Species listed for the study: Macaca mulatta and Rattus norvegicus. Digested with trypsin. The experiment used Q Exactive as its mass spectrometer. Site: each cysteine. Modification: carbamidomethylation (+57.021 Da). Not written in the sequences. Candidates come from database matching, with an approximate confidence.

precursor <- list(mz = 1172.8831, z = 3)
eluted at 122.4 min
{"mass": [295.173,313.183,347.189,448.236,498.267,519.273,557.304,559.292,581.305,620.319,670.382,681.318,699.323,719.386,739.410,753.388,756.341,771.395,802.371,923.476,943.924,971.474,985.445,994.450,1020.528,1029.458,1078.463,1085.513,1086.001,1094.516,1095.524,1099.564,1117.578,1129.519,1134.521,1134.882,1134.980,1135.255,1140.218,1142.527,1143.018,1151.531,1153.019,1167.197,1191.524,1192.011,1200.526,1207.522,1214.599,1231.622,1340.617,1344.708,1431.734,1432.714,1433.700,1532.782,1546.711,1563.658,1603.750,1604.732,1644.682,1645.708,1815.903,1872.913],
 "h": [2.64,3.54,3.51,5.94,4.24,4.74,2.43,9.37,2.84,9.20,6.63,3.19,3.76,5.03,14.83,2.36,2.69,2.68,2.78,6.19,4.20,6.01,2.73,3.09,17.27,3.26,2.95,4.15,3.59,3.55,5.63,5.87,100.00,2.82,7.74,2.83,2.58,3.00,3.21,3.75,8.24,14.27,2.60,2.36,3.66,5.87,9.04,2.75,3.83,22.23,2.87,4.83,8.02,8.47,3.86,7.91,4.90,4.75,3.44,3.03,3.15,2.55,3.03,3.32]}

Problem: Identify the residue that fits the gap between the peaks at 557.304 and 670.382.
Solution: A residue mass of 113.084, that of leucine or isoleucine (L/I), matches the observed gap of 113.078.

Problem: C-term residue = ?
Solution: K = lysine.

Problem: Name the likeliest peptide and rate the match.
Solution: KPSPFLS[Phospho]PSGDHEANGPGETSLNPPGFVTATAEK
ID confidence: 0.98

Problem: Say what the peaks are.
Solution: b3-H2O (295.173), b3 (313.183), y3 (347.189), y4 (448.236), int PPGFV (498.267), y5 (519.273), b5 (557.304), y11++ (559.292), y6 (620.319), b6 (670.382), b13-H3PO4++ (681.318), y7 (719.386), b7-H3PO4 (739.410), b16-H3PO4++ (802.371), y9 (923.476), b19-H3PO4++ (943.924), b20-H3PO4++ (994.450), y10 (1020.528), y22-NH3++ (1085.513), b22-H3PO4++ (1094.516), y11-H2O (1099.564), y11 (1117.578), b22-NH3++ (1134.980), precursor-H3PO4+++ (1140.218), b23-H3PO4++ (1151.531), precursor-NH3+++ (1167.197), b23-NH3++ (1192.011), b23++ (1200.526), y12-NH3 (1214.599), y12 (1231.622), y27++ (1340.617), y13 (1344.708), y14 (1431.734), y15 (1532.782), b15-H3PO4 (1546.711), b15 (1644.682), y18 (1815.903), y19 (1872.913)

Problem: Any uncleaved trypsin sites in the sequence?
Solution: No missed cleavages.